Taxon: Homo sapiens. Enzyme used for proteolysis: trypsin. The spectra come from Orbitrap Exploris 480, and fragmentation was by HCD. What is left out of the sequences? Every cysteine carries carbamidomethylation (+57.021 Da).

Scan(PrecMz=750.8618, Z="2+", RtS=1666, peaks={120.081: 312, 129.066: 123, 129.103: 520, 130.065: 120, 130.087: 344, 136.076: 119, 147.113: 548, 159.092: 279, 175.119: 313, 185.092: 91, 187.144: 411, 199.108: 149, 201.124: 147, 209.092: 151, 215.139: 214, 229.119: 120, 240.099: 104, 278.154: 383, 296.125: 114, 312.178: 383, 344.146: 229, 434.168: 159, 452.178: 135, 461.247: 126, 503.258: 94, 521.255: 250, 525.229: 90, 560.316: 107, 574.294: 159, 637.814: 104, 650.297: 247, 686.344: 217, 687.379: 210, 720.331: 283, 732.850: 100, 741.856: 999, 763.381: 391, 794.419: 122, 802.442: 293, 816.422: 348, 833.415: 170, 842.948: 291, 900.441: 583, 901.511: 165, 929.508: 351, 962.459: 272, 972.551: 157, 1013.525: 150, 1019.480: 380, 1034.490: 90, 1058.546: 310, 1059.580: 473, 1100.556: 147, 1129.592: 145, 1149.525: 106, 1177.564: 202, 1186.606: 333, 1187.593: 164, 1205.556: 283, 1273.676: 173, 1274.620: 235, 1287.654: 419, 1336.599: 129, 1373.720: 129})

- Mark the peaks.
  * 147.11 = y1+ +K
* 278.15 = y2+ +M
* 521.26 = y4+ +GW
* 650.30 = y5+ +E
* 763.38 = y6+ +L
* 900.44 = y7+ +H
* 1013.53 = y8+ +L
* 1100.56 = y9+ +S
* 1187.59 = y10+ +S
* 1274.62 = y11+ +S
* 637.81 = y11++
* 686.34 = y12++ +P
* 129.10 = y1-H2O+
* 130.09 = y1-NH3+
* 209.09 = b2-H2O+
* 296.13 = b3-H2O+
* 720.33 = b7-H2O+
* 833.42 = b8-H2O+
* 962.46 = b9-H2O+
* 1019.48 = b10-H2O+
* 1205.56 = b11-H2O+
* 1336.60 = b12-H2O+
* 199.11 = a2+
* 741.86 = p-H2O++
* 185.09 = internal PS
* 201.12 = internal SL
* 159.09 = imm. W

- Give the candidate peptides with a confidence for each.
  EPSSSLHLEGWMK [confident, 99%]

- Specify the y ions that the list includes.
  y1, y2, y4, y5, y6, y7, y8, y9, y10, y11 and y12.

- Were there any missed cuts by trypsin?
  None.

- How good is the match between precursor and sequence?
  The error is +0.8 ppm relative to the theoretical m/z of 750.8612.

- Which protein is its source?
  Citron Rho-interacting kinase (CIT, O14578), residues 1439 to 1451.